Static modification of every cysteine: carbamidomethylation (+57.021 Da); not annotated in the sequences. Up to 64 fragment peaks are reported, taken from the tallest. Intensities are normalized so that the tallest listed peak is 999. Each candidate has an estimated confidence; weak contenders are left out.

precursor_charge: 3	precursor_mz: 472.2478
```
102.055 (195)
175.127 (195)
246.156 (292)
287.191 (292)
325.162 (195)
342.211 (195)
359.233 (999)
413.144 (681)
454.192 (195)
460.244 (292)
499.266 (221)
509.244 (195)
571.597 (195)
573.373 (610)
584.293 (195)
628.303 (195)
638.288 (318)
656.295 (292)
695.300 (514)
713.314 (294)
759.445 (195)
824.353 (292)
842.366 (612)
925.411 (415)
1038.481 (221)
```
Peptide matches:
- EGRPSEGETLIAR	90%
PTMs: none
Theoretical neutral mass: 1413.7212 Da
Precursor mass error: +0.3 ppm
Explained intensity: 76%
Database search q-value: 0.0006
Protein: Polyribonucleotide nucleotidyltransferase (pnp, Q8X9M3)
Location: 81-93
Organism: Escherichia coli
Residues the ladder does not order: E1-E6, T9-L10, A12-R13
Fragment matches:
  246.156 y(2)
  359.233 y(3)
  573.373 y(5)
  287.191 y(5)++
  759.445 y(7)
  656.295 b(6)
  713.314 b(7)
  842.366 b(8)
  342.211 y(3)-NH3
  325.162 b(3)-H2O
  509.244 b(5)-H2O
  638.288 b(6)-H2O
  695.300 b(7)-H2O
  824.353 b(8)-H2O
  925.411 b(9)-H2O
  1038.481 b(10)-H2O
  102.055 a(1)
  628.303 a(6)

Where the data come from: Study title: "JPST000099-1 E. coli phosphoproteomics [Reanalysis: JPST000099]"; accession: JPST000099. Taxonomy: Escherichia coli. Experimental condition: extract: phosphopeptide enrichment. enzyme=trypsin. The mass spectrometer was TripleTOF 5600.